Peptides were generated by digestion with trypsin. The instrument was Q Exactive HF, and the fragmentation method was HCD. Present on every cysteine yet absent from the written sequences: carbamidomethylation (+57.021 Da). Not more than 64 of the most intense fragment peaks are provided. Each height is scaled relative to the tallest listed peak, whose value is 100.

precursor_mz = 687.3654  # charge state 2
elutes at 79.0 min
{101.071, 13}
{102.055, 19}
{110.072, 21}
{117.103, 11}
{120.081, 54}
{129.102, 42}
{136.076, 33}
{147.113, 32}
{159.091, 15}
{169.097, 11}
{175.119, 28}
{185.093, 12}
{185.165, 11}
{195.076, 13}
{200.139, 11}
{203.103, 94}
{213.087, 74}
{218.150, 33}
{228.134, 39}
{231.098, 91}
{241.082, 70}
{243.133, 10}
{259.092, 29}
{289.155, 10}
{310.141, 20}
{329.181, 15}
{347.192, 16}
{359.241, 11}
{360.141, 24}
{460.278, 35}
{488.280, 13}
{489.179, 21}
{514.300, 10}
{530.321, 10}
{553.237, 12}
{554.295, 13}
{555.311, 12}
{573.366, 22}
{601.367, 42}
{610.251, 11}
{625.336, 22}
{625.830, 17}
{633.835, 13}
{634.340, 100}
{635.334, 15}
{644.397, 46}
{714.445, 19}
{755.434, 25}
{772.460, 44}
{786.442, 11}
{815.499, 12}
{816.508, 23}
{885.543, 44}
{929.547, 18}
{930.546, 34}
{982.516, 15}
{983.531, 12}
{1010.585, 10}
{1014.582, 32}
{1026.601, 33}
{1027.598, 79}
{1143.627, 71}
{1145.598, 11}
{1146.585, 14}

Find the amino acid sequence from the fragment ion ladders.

The neutral mass of the precursor (m/z 687.3654, 2+) is 1372.716 Da.

The y-ion series, read from the C-terminus, with a start of 19.018 (water plus a proton):
y1 147.113: +128.095 = K
y2 218.150: +71.037 = A
y3 347.192: +129.042 = E
y4 460.278: +113.086 = L/I
y5 573.366: +113.088 = L/I
y6 644.397: +71.031 = A
y7 772.460: +128.063 = Q
y8 885.543: +113.083 = L/I
y9 1014.582: +129.039 = E
y10 1143.627: +129.045 = E
Delta (MH+ - last y): 230.10 = perhaps E + T, or M + V (order unknown)

b series (read from the N-terminus; start 1.007, a proton):
b2 231.098: +230.091 = perhaps E + T, or M + V (order unknown)
b3 360.141: +129.043 = E
b4 489.179: +129.038 = E

These steps get as far as (230.091 Da)EELQALLEAK, leaving the gaps open. Mass does not tell L from I, so L stands for either.

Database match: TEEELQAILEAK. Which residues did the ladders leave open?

- TE: calculated 230.090, observed 230.091
Peptide mass: 1372.709 Da (calculated).

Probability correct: 99%
Fragment matches: {"y1": 147.113, "y2": 218.150, "y3": 347.192, "y4": 460.278, "y5": 573.366, "y6": 644.397, "y7": 772.460, "y8": 885.543, "y9": 1014.582, "y10": 1143.627, "b2": 231.098, "b3": 360.141, "b4": 489.179, "y1-18": 129.102, "y2-18": 200.139, "y3-18": 329.181, "y7-17": 755.434, "b2-18": 213.087, "a2": 203.103, "EE-18 internal": 241.082, "EL internal": 243.133, "EE internal": 259.092, "imm Q": 101.071, "imm E": 102.055}